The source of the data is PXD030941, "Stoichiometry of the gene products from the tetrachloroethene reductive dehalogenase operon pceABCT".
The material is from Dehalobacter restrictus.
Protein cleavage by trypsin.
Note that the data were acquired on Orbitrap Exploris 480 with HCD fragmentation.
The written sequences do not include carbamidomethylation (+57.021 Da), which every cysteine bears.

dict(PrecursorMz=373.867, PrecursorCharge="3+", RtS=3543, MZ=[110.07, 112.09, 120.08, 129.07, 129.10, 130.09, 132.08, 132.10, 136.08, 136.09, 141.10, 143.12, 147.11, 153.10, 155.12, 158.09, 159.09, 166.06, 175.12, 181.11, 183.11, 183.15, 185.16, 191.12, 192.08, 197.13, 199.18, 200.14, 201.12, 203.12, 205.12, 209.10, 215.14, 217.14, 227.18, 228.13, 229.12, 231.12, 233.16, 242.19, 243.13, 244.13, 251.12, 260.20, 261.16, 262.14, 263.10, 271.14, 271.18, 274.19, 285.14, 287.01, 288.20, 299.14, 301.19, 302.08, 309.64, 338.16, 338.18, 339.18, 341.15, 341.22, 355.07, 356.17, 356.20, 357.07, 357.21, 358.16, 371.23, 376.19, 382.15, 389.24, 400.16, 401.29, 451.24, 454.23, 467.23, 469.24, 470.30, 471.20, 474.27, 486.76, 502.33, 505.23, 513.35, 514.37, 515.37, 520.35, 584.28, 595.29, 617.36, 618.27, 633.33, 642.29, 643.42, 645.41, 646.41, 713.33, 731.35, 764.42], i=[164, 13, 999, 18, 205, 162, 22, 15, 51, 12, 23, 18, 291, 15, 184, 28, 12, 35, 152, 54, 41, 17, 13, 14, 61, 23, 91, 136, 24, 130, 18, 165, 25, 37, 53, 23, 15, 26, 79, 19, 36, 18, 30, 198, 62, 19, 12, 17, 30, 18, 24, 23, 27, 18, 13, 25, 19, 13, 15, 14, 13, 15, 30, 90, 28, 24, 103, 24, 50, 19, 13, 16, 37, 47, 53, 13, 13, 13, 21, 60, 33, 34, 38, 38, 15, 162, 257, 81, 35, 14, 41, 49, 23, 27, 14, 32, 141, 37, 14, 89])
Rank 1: FAHFDLEIK (0.99)
Share of listed intensity explained: 46%; Cleavages seen: 8 of 8; Species: Dehalobacter restrictus; Observed mass: 1118.579 Da
Fragment ions:
  110.07 H immonium
  120.08 F immonium
  129.10 y1-H2O
  130.09 y1-NH3
  147.11 y1
  191.12 a2
  242.19 y2-H2O
  260.20 y2
  309.64 b5²⁺
  338.16 b3-H2O
  356.17 b3
  358.16 internal DLE
  371.23 y3-H2O
  376.19 internal FDL
  389.24 y3
  400.16 internal HFD
  451.24 y7²⁺
  471.20 internal AHFD
  486.76 y8²⁺
  502.33 y4
  505.23 internal FDLE
  617.36 y5
  618.27 b5
  731.35 b6
  764.42 y6